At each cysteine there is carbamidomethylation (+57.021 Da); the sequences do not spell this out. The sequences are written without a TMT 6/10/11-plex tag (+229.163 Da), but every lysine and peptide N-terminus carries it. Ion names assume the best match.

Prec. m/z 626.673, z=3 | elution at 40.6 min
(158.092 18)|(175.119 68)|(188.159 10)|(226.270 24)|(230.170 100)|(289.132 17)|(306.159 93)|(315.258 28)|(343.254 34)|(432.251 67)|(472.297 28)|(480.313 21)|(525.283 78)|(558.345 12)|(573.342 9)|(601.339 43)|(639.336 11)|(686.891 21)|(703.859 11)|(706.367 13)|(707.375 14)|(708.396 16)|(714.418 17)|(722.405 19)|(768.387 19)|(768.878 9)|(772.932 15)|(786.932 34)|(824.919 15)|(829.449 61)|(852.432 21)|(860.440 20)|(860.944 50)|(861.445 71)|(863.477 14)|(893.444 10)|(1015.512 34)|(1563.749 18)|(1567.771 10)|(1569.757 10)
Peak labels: whole tag (230.170), y2 (306.159), y7(2+) (525.283), y1 (175.119), y5(2+) (432.251), b5 (829.449), b3 (601.339), b10(2+) (786.932), b1 (343.254), b7 (1015.512), b2 (472.297), a1 (315.258), b8(2+) (686.891), y11(2+) (768.387), b9(2+) (722.405), y1-17 (158.092), y2-17 (289.132), b4 (714.418), int. KAE (558.345), y10(2+) (703.859), y9(2+) (639.336), a3 (573.342)
Candidate: LEELDADKAEMR (prob. 99%)
Modified residues: only the fixed ones | Chemical formula: C74[13C]8H138N18[15N]2O27S | Calculated mass: 1876.9970 Da | Intensity explained: 70% | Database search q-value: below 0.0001 | Taxon: Homo sapiens

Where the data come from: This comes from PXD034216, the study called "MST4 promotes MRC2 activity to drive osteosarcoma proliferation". Sample source (organism): Homo sapiens. Experimental condition: strain: SaOS-2; material: osteosarcoma cells; tmt mix: MST4 overexpression and empty vector control, three replicates each. The proteins had been digested by trypsin. Instrument = Orbitrap Fusion; fragmentation = HCD.